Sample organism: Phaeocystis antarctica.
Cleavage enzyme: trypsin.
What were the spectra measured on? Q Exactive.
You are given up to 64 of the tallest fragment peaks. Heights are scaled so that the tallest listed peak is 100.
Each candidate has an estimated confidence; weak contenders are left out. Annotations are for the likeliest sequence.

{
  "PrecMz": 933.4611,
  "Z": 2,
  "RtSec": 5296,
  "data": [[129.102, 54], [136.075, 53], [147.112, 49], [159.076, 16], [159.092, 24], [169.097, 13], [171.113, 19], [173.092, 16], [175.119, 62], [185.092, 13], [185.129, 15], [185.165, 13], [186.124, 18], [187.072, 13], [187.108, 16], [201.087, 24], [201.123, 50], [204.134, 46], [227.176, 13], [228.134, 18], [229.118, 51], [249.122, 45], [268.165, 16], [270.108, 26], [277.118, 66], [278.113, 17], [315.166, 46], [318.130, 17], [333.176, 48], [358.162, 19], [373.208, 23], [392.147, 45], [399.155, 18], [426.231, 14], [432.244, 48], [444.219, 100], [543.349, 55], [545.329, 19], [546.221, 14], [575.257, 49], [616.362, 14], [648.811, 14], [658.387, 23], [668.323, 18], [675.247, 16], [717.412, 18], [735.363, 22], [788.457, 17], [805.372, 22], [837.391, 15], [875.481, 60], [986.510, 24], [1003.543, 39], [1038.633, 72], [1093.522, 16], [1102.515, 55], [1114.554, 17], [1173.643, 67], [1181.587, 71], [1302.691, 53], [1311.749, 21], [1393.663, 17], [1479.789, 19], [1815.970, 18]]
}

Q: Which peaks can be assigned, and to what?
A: 147.11 y1, 204.13 y2, 333.18 y3, 432.24 y4, 545.33 y5, 616.36 y6, 717.41 y7, 788.46 y8, 875.48 y9, 1003.54 y10, 1173.64 y12, 1302.69 y13, 277.12 b2, 392.15 b3, 129.10 y1-H2O, 186.12 y2-H2O, 187.11 y2-NH3, 315.17 y3-H2O, 986.51 y10-NH3, 546.22 b5-H2O, 249.12 a2

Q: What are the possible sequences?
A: FEDTAEAVQSATALVEGK (99%)

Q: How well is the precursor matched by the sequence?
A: By calculation the m/z is 933.4600, which means an error of +1.2 ppm.